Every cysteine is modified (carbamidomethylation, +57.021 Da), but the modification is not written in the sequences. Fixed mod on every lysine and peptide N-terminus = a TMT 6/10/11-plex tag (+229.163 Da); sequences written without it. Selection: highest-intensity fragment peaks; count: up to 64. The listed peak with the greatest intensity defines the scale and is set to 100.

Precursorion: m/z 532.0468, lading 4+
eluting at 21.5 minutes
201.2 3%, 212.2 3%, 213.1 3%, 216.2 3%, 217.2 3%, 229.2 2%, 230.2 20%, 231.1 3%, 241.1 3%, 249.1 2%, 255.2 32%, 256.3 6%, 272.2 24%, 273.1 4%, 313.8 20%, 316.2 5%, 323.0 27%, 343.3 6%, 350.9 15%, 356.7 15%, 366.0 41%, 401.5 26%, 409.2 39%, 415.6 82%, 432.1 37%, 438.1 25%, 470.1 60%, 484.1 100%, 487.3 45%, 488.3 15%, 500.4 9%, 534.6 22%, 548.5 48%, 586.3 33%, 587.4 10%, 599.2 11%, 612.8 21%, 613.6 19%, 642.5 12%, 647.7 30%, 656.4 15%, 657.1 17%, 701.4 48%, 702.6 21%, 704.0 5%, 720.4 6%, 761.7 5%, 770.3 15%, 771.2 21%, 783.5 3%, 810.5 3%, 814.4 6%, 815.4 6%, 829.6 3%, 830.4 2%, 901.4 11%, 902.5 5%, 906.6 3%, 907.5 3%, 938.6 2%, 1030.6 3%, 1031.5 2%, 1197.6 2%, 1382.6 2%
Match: IKEHEESLDVTNPR
Confidence: 0.99
Modified residues: only the fixed ones | Molecular formula: C86[13C]8H155N23[15N]2O30 | Calculated monoisotopic mass: 2124.1581 Da | Error: +0.0 ppm | Bond coverage: 11 of 13 | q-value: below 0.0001 | Measured neutral mass: 2124.158 Da | Order not fixed by the main ion series: T11-N12, P13-R14
Peaks accounted for: 255.2 [y2-NH3]; 272.2 [y2]; 343.3 [b1]; 350.9 [b2^2]; 415.6 [b3^2]; 438.1 [b7^3]; 484.1 [b4^2]; 487.3 [y4]; 488.3 [y4 iso1]; 548.5 [b5^2]; 586.3 [y5]; 587.4 [y5 iso1]; 612.8 [b6^2 or b12-H2O^3]; 656.4 [b7^2]; 701.4 [y6]; 702.6 [y6 iso1]; 704.0 [b8-H2O^2]; 761.7 [b9-H2O^2]; 770.3 [b9^2]; 814.4 [y7]; 829.6 [b3]; 830.4 [b3 iso1]; 901.4 [y8]; 902.5 [y8 iso1]; 938.6 [a4]; 1030.6 [y9]

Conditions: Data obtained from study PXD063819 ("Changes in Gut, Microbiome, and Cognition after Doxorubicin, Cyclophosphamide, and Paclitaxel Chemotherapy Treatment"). Sampled organism(s): Mus musculus. Digestion was done with trypsin. Which instrument? Orbitrap Eclipse. Fragment masses are of low resolution, good to about 0.5 m/z.